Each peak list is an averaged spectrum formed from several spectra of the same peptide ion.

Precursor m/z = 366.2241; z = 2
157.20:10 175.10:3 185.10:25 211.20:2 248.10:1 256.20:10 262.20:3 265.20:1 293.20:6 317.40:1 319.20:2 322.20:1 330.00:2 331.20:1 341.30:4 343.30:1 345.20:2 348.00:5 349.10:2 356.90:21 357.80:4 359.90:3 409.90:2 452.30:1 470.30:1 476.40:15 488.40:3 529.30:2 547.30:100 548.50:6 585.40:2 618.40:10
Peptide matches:
* IAALTSR, probability 99%
Calculated mass: 730.4337 Da
Bonds covered: 5 of 6
Order not fixed by the main ion series: L4-T5
Peak identities: 157.20 (a2), 175.10 (y1), 185.10 (b2), 256.20 (b3), 262.20 (y2), 341.30 (a4), 345.20 (y3-H2O), 470.30 (b5), 476.40 (y4), 547.30 (y5), 618.40 (y6)

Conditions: Sample origin: Schizosaccharomyces pombe. Fragmentation used: CID. Fragment tolerance: 0.5 m/z.